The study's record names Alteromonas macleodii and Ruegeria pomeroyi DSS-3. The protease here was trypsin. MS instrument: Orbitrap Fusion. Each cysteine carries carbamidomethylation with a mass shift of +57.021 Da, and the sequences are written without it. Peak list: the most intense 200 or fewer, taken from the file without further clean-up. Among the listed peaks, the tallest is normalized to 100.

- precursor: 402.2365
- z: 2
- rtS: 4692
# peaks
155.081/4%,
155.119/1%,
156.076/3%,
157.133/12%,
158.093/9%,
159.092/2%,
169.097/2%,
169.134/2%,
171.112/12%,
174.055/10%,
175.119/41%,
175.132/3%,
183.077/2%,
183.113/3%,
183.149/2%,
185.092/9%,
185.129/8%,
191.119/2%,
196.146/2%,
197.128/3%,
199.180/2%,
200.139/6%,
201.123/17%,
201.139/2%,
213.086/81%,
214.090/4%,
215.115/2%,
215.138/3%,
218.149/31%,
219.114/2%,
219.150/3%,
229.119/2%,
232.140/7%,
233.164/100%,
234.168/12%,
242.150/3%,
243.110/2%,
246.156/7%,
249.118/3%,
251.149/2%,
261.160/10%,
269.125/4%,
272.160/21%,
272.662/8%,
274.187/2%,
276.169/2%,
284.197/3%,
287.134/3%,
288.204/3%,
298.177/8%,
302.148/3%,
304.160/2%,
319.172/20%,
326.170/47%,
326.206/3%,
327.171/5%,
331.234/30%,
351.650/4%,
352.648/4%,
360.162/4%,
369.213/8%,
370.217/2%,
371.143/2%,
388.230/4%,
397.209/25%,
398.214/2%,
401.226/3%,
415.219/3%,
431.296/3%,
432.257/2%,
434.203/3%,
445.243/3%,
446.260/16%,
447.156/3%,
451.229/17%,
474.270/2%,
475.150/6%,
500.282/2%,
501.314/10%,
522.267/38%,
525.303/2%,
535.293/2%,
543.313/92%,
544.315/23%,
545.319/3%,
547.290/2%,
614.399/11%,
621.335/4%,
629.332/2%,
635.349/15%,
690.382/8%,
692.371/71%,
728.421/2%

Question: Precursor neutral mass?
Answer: The expression (m/z − 1.00728) × 2 evaluates to 802.458 Da.

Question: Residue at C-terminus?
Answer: K (lysine).

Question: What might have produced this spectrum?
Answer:
1. LFPDIAK (confidence 0.98)

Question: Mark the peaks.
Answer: a2 (233.16), y5 (543.31), int PDI (326.17), y2 (218.15), y3 (331.23), int PDIA (397.21), y5 M+1 (544.32), y5^2+ (272.16), y2-17 (201.12), y4 (446.26), a2 M+1 (234.17), b2 (261.16), y5^2+ M+1 (272.66), y6 (690.38), y2-18 (200.14), int PDI M+1 (327.17), y5 M+2 (545.32), y2 M+1 (219.15), y5-18 (525.30), int PDIA M+1 (398.21)
Likely co-fragmented peptide: LGLAFER (2+, m/z 403.23): b2 (171.11), y1 (175.12), b3 (284.20), y2 (304.16), y3 (451.23), y4 (522.27), y5 (635.35), y6 (692.37)